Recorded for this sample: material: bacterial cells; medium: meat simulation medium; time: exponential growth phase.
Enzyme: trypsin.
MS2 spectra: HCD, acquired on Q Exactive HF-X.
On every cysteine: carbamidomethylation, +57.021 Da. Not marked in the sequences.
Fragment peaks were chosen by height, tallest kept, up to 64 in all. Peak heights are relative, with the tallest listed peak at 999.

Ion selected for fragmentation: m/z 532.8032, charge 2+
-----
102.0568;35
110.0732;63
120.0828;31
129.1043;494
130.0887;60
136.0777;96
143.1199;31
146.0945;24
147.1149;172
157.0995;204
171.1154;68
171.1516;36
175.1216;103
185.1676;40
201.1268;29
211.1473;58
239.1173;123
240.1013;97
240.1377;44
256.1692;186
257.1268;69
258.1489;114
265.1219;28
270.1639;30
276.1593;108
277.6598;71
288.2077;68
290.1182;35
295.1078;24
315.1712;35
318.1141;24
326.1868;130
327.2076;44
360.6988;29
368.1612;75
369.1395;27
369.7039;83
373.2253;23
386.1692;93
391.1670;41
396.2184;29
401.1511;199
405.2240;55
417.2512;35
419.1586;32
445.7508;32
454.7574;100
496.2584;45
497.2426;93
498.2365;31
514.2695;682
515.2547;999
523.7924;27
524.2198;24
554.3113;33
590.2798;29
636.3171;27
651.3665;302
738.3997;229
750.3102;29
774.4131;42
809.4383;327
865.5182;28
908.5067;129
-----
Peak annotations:
102.06 Imm-E
110.07 Imm-H
129.10 a2
143.12 int. VA-CO
157.10 b2
171.12 int. VA
175.12 y1
240.14 int. VAS-H2O
256.17 b3
258.15 int. VAS
288.21 y2
326.19 y5²⁺
327.21 b4
360.70 y6-H2O²⁺
369.70 y6²⁺
396.22 y7-H2O²⁺
405.22 y7²⁺
417.25 y3
445.75 y8-H2O²⁺
454.76 y8²⁺
554.31 y4
651.37 y5
738.40 y6
809.44 y7
908.51 y8
Proposed peptides:
1. GVVASPHELR [99%]
Mass error: +13.5 ppm; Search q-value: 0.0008; Neutral mass: 1063.592 Da; Cleavage: one end was not made by the enzyme